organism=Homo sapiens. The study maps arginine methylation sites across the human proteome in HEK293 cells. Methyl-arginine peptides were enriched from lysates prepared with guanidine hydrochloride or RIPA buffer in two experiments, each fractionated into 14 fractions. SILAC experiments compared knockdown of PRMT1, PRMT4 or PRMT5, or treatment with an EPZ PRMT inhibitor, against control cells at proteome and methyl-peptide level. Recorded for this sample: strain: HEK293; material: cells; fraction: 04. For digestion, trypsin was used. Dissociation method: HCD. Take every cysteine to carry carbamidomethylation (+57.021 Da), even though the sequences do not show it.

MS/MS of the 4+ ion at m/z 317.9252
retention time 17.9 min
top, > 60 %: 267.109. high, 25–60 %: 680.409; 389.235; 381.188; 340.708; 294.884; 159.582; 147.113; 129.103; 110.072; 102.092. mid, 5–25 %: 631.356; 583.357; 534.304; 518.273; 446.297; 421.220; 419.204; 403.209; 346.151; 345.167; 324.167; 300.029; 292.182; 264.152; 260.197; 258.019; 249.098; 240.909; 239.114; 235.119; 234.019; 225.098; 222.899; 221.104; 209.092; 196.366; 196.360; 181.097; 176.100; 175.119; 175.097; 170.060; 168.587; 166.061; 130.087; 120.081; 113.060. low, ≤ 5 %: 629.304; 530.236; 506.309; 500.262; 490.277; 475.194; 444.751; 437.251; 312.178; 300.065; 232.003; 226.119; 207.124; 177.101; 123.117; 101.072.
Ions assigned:
y_1 147.113
y_2 260.197
y_4 446.297
y_5 583.357
y_5²⁺ 292.182
y_6 680.409
y_6²⁺ 340.708
y_7²⁺ 389.235
b_2 267.109
y_1-H2O 129.103
y_1-NH3 130.087
y_8-NH3²⁺ 444.751
b_2-H2O 249.098
b_3-H2O 346.151
b_4-NH3 475.194
a_2 239.114
internal-PH-CO 207.124
internal-HS 225.098
internal-PQ 226.119
internal-PH 235.119
internal-HSV 324.167
internal-PPHS 419.204
internal-PHSV 421.220
internal-HSVL 437.251
internal-PPHSV 518.273
internal-PHSVL 534.304
internal-PPHSVL 631.356
immonium Q 101.072
immonium H 110.072
ID: HEPQPPHSVLK - 99%
Chemical formula: C57H89N17O16
Calculated monoisotopic mass: 1267.6673 Da
Organism: Homo sapiens
Measured neutral mass: 1267.672 Da
Residues whose order the peaks leave open: H1-E2, P3-Q4, S8-V9